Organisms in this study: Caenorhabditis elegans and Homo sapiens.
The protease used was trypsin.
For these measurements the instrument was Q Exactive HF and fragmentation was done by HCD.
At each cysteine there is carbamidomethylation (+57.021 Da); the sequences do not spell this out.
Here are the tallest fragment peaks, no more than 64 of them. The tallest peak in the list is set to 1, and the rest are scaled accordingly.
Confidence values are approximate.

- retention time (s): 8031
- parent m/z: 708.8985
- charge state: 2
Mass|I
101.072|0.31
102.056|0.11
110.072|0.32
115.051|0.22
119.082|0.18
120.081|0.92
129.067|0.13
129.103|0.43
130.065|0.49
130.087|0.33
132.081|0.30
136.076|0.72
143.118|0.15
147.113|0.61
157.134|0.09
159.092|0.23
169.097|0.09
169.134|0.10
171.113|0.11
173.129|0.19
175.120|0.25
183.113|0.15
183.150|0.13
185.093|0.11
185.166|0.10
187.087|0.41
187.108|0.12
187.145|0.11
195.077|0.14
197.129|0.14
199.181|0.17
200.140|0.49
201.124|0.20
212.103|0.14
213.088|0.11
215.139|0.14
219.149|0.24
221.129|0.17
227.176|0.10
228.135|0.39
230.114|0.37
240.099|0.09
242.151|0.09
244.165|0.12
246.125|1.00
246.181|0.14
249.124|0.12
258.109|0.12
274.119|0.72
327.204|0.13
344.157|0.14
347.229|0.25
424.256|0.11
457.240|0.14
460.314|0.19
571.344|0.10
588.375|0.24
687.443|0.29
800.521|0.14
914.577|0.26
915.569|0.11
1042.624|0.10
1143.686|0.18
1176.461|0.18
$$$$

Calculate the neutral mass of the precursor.
In daltons, 1415.782, from (m/z − 1.00728) × 2.

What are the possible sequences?
SWTQNLVQLTVK
P(correct): 0.99
Lower-ranked matches: none in contention

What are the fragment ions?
{"147.113": "y1", "246.181": "y2", "347.229": "y3", "460.314": "y4", "588.375": "y5", "687.443": "y6", "800.521": "y7", "914.577": "y8", "1042.624": "y9", "1143.686": "y10", "274.119": "b2", "129.103": "y1-H2O", "130.087": "y1-NH3", "571.344": "y5-NH3", "246.125": "a2", "327.204": "NLV internal", "344.157": "TQN internal", "457.240": "TQNL internal", "101.072": "immonium Q", "159.092": "immonium W"}